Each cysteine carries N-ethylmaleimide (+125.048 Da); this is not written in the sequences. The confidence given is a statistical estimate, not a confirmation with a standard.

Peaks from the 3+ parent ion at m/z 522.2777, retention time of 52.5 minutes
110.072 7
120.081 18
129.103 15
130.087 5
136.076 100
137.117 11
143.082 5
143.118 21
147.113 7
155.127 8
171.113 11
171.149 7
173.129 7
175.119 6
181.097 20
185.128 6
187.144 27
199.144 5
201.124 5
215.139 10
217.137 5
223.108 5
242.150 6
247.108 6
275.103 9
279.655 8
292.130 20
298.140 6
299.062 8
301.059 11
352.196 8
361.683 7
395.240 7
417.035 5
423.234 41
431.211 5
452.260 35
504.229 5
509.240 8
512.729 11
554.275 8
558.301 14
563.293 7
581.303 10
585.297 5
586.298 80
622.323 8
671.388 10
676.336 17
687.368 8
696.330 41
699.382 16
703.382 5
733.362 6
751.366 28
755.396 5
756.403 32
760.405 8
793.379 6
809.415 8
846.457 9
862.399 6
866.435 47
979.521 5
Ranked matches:
#1 R[+10.0083]ANAYIGIDEPAEK[+8.0142] (almost certain, 99%)
Modifications: a heavy SILAC label on R1 and a heavy SILAC label on K14 | Calculated mass: 1563.8012 Da | Precursor mass error: +6.4 ppm | Share of listed intensity explained: 57% | Precursor neutral mass: 1563.811 Da
Ion assignments:
136.076,imm Y
586.298,b5
866.435,y8
423.234,b4
696.330,y6
452.260,y4
756.403,b7
143.118,internal IG-CO
699.382,b6
558.301,a5
171.113,internal IG
137.117,y1-H2O
671.388,a6
581.303,y5
809.415,y7
352.196,b3
155.127,y1
563.293,y5-H2O
395.240,a4
298.140,internal EPA
979.521,y9

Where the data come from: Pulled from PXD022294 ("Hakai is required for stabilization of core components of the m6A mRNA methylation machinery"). Source organism: Drosophila melanogaster. Experimental condition: strain: S2R+; material: cells; silac mix: Hakai knockdown (heavy) vs lacZ control knockdown (light), forward. The protease used was trypsin. Setup: Q Exactive Plus, HCD.